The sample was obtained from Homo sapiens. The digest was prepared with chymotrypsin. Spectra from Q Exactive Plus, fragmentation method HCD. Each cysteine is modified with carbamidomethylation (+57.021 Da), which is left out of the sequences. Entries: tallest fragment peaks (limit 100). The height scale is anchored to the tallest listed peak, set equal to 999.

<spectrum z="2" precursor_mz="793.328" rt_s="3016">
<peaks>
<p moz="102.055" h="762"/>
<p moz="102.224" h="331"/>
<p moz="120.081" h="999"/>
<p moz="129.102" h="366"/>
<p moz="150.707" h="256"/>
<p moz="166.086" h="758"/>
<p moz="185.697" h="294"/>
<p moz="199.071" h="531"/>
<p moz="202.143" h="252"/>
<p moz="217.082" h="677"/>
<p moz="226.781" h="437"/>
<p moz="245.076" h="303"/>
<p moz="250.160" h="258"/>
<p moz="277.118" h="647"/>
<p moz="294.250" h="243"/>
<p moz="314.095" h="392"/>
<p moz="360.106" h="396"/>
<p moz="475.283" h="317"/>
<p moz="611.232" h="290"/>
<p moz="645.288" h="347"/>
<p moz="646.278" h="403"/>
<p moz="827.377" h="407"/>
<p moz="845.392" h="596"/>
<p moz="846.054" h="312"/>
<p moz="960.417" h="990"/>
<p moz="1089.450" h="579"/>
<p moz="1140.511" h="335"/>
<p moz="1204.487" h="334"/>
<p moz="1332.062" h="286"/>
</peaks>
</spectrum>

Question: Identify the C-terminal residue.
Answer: That is phenylalanine (F).

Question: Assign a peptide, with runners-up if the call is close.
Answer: KASGDGESLDEDSEF (99%)

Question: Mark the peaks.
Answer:
120.08: Imm-F
960.42: b10+
102.06: Imm-E
166.09: y1+
217.08: ES internal
277.12: y2-H2O+
845.39: b9+
1089.45: b11+
199.07: ES-H2O internal
827.38: b9-H2O+
646.28: b13++
645.29: b7+
1204.49: b12+
245.08: DE internal

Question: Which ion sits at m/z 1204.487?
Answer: For m/z 1204.487, the assignment is b12+: the first 12 residues (KASGDGESLDED), charge 1+.